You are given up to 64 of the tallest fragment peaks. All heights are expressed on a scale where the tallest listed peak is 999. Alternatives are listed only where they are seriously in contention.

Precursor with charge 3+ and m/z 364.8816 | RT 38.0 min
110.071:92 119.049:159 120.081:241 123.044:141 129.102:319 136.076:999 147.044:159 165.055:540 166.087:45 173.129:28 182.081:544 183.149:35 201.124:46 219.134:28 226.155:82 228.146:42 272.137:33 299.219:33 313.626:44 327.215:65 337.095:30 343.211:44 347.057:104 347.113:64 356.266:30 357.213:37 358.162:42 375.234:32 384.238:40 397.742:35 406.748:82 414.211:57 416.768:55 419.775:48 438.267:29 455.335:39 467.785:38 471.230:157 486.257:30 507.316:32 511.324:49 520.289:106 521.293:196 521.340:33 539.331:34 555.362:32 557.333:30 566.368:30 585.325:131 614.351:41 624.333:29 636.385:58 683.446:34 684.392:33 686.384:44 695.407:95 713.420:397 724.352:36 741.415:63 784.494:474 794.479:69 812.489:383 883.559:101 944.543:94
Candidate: VKKVEEVVY
Confidence in the match: 0.99
Modified residues: none; Elemental formula: C51H85N11O15; Theoretical neutral mass: 1091.6227 Da; Mass error: +0.3 ppm; Share of listed intensity explained: 45%; Backbone bonds with an ion: 5 of 8; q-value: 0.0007; Protein: Translin (TSN, Q15631); Residues whose order the peaks leave open: V1-K3
Annotation:
  136.076 immonium Y
  182.081 y1
  356.266 b3
  357.213 b6²⁺
  358.162 int VEE
  397.742 b7-H2O²⁺
  406.748 b7²⁺
  455.335 b4
  486.257 int KVEE
  566.368 b5-H2O
  695.407 b6-H2O
  713.420 b6
  784.494 a7
  794.479 b7-H2O
  812.489 b7

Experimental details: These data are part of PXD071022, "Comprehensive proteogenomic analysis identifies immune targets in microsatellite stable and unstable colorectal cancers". Source organism: Homo sapiens. Sample details: material: primary tumor tissue (colon); clinical group: colorectal adenocarcinoma; extract: HLA class I peptides (W6/32 immunoprecipitation). Protease: none. MS/MS acquired on Orbitrap Ascend.